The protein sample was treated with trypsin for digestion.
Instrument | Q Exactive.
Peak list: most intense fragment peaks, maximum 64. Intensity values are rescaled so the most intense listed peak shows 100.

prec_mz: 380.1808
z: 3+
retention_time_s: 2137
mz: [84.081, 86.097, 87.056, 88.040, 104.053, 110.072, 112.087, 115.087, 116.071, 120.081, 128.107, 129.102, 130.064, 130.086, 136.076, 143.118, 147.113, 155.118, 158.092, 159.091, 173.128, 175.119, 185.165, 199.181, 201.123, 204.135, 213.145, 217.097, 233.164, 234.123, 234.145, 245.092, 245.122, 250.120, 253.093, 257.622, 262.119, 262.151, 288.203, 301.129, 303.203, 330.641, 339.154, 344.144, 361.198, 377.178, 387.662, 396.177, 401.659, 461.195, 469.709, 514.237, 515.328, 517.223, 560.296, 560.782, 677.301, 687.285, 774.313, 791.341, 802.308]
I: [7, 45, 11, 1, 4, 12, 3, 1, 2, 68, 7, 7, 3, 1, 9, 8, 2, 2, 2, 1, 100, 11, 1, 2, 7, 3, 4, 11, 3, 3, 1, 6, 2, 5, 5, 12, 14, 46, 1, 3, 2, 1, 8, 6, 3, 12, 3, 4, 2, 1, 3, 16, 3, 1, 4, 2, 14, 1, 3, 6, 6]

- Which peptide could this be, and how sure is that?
  SLFNYHDSR
P(correct): 0.99

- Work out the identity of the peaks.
  a2+ 173.128 | immonium F 120.081 | y2+ 262.151 | immonium L/I 86.097 | y4+ 514.237 | int. FN 262.119 | y5+ 677.301 | y3+ 377.178 | immonium H 110.072 | y4++ 257.622 | y1+ 175.119 | immonium N 87.056 | immonium Y 136.076 | y5++ 339.154 | b2+ 201.123 | y6+ 791.341 | int. HD 253.093 | y6++ 396.177 | int. YH 301.129 | y6-NH3++ 387.662 | int. FN-CO 234.123 | y7++ 469.709 | y6-NH3+ 774.313 | immonium R-NH3 112.087 | y1-NH3+ 158.092 | y2-NH3+ 245.122 | immonium D 88.040 | y5-NH3++ 330.641 | y7-NH3++ 461.195

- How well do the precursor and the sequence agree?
  The calculated m/z comes out at 380.1807, for an error of +0.2 ppm.

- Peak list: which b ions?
  b2.

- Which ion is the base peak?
  Ion: a2+. m/z: 173.128. Corresponds to the first 2 residues (SL), charge 1+, minus CO.